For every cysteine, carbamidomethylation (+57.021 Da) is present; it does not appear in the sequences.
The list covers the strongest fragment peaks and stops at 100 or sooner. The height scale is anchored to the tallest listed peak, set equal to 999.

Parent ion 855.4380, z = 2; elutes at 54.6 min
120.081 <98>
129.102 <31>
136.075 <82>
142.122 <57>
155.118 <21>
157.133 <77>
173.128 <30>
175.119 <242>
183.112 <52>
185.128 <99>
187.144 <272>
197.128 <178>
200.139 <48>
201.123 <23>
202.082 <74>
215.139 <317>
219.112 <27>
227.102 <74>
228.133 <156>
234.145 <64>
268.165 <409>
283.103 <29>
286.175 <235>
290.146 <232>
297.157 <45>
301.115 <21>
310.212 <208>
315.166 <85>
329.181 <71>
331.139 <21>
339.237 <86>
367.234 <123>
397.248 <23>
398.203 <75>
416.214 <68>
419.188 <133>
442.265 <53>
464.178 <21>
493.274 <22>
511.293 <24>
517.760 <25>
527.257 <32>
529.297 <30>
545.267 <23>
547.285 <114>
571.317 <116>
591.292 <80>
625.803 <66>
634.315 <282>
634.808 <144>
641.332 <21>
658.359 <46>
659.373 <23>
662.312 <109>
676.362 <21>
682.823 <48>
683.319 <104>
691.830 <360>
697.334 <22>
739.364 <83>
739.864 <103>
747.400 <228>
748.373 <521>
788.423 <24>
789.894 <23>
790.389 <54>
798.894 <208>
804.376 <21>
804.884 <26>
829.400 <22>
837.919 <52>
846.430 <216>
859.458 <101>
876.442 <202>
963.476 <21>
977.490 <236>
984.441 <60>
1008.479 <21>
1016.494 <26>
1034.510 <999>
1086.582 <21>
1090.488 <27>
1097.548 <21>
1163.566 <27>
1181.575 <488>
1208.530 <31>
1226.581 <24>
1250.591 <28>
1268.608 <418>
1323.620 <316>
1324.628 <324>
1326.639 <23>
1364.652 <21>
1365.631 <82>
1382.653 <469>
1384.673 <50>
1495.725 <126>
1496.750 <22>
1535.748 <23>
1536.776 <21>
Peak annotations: 120.081 (imm. F) | 173.128 (int LS-CO) | 175.119 (y1) | 183.112 (int LS-H2O) | 187.144 (a2) | 197.128 (b2-H2O) | 200.139 (int LN-CO) | 201.123 (int LS) | 202.082 (int NS) | 215.139 (b2) | 228.133 (int LN) | 290.146 (y2) | 297.157 (int LNS-H2O) | 310.212 (b3-H2O) | 315.166 (int LNS) | 329.181 (int TLN) | 416.214 (int TLNS) | 419.188 (y3) | 442.265 (b4) | 517.760 (y9(2+)) | 529.297 (b5) | 547.285 (y4) | 591.292 (y10(2+)) | 625.803 (y11-H2O(2+)) | 634.315 (y5) | 634.808 (y11(2+)) | 658.359 (b6-H2O) | 676.362 (b6) | 682.823 (y12-H2O(2+)) | 683.319 (y12-NH3(2+)) | 691.830 (y12(2+)) | 739.364 (y13-H2O(2+)) | 739.864 (y13-NH3(2+)) | 747.400 (y6) | 748.373 (y13(2+)) | 789.894 (y14-H2O(2+)) | 790.389 (y14-NH3(2+)) | 798.894 (y14(2+)) | 846.430 (p-H2O(2+)) | 876.442 (y7) | 963.476 (b9) | 977.490 (y8) | 1016.494 (y9-H2O) | 1034.510 (y9) | 1163.566 (y10-H2O) | 1181.575 (y10) | 1250.591 (y11-H2O) | 1268.608 (y11) | 1364.652 (y12-H2O) | 1365.631 (y12-NH3) | 1382.653 (y12) | 1495.725 (y13) | 1535.748 (b14)
Peptide call: ITLNSFGTELSKEDR (tentative); or ITINSFGTELSKEDR (tentative)

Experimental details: The sample derives from Homo sapiens. For these spectra the fragmentation method was HCD.